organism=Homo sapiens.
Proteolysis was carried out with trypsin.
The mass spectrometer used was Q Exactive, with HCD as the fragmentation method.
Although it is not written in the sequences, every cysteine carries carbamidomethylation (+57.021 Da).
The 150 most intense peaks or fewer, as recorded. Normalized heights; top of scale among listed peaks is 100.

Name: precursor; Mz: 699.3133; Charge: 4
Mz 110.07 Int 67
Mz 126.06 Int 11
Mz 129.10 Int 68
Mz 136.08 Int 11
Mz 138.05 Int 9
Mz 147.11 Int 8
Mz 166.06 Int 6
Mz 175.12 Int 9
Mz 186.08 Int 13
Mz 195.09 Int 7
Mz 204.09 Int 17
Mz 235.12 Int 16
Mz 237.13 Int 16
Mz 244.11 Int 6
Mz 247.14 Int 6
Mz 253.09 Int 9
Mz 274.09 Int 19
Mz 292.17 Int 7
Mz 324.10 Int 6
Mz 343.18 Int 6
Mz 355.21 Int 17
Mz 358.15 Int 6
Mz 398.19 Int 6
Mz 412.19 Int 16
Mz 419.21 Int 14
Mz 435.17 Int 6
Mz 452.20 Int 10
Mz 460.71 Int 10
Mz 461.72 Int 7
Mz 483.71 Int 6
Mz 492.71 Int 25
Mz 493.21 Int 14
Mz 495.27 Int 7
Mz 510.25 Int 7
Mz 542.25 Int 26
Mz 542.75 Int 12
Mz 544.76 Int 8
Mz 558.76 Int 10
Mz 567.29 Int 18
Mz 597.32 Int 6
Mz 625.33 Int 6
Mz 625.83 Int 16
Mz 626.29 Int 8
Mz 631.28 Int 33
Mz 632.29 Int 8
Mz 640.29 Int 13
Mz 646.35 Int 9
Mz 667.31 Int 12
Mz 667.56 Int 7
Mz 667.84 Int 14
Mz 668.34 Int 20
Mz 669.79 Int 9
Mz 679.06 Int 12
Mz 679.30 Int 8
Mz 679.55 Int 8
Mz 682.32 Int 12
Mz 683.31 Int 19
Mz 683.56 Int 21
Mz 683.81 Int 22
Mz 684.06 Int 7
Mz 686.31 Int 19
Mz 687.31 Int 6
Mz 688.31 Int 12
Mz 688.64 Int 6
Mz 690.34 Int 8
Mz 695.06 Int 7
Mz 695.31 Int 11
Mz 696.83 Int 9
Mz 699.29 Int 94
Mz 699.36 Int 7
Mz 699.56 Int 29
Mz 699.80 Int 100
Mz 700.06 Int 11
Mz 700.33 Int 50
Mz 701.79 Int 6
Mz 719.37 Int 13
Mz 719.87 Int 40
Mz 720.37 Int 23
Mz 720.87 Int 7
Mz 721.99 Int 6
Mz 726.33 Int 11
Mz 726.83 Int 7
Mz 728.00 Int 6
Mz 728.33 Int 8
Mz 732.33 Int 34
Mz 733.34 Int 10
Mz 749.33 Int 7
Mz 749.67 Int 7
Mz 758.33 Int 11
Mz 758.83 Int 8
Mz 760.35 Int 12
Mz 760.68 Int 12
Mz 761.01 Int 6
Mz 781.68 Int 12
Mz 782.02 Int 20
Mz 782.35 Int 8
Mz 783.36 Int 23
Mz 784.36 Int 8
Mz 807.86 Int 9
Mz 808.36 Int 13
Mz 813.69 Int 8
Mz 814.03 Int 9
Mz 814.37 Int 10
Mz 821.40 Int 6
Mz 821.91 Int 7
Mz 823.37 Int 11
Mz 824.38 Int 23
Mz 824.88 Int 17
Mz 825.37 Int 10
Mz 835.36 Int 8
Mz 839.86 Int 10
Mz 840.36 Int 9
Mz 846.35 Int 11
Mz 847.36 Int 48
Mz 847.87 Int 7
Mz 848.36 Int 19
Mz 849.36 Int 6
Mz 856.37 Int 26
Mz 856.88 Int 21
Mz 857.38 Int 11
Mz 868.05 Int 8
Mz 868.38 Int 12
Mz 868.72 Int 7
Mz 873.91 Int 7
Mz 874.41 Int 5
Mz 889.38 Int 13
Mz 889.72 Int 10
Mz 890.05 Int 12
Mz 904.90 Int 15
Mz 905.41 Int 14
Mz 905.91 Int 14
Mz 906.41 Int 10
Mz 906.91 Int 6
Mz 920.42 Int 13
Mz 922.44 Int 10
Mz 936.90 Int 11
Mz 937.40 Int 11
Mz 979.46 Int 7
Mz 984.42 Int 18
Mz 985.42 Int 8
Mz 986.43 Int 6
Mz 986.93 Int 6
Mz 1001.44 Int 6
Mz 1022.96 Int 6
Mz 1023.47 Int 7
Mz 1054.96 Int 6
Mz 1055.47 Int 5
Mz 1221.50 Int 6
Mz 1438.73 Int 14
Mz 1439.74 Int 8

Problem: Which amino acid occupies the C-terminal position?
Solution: Arginine (R)

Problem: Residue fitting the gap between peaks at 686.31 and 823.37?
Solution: A residue mass of 137.06, that of histidine (H), matches the observed gap of 137.06.

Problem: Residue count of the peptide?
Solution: The peptide has 23 residues.

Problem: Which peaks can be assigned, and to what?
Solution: 110.07 H immonium; 136.08 Y immonium; 175.12 y1; 195.09 internal GH; 235.12 internal PH; 237.13 internal HV; 253.09 internal HD; 292.17 b2; 324.10 internal YC; 355.21 y3-CH4SO; 358.15 internal GHY; 412.19 b6^2; 419.21 y3; 435.17 b3-NH3; 452.20 b3; 460.71 y8-CH4SO^2; 483.71 y8-H2O^2; 492.71 y8^2; 493.21 y8^2 13C; 510.25 y9-CH4SO^2; 542.25 y9^2; 542.75 y9^2 13C; 558.76 b9^2; 567.29 y5-CH4SO; 631.28 y5; 632.29 y5 13C; 640.29 b10^2; 668.34 y6-CH4SO; 669.79 y12-CH4SO^2; 683.31 parent-CH4SO^4; 683.56 parent-CH4SO^4 13C; 683.81 parent-CH4SO^4 13C2; 684.06 parent-CH4SO^4 13C3; 686.31 b5; 687.31 b5 13C; 688.31 b17^3; 688.64 b17^3 13C; 695.06 parent-NH3^4; 695.31 parent-NH3^4 13C; 696.83 b11^2; 701.79 y12^2; 721.99 b18^3; 726.33 y13-CH4SO^2; 726.83 y13-CH4SO^2 13C; 732.33 y6; 733.34 y6 13C; 749.33 y19^3; 749.67 y19^3 13C; 758.33 y13^2; 758.83 y13^2 13C; 781.68 y20^3; 782.02 y20^3 13C; 782.35 y20^3 13C2; 783.36 y7-CH4SO; 784.36 y7-CH4SO 13C; 807.86 y14-CH4SO^2; 808.36 y14-CH4SO^2 13C; 823.37 b6; 839.86 y14^2; 840.36 y14^2 13C; 847.36 y7; 848.36 y7 13C; 849.36 y7 13C2; 856.37 b14^2; 856.88 b14^2 13C; 857.38 b14^2 13C2; 889.38 y22^3; 889.72 y22^3 13C; 890.05 y22^3 13C2; 904.90 y16-CH4SO^2; 905.41 y16-CH4SO^2 13C; 905.91 y16-CH4SO^2 13C2; 906.41 y16-CH4SO^2 13C3; 920.42 y8-CH4SO; 922.44 b7; 936.90 y16^2; 937.40 y16^2 13C; 979.46 b8; 984.42 y8; 985.42 y8 13C; 986.43 y8 13C2; 1022.96 y18-CH4SO^2; 1023.47 y18-CH4SO^2 13C; 1054.96 y18^2; 1055.47 y18^2 13C

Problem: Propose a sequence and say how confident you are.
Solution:
* KYCPHHVGHYLGM[Oxidation]DVHDTPDM[Oxidation]PR (0.99)

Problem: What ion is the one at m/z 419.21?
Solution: For m/z 419.21, the assignment is y3: the last 3 residues (MPR), charge 1+.

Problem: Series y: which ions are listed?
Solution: y1, y3, y5, y6, y7, y8, y9, y12, y13, y14, y16, y18, y19, y20 and y22.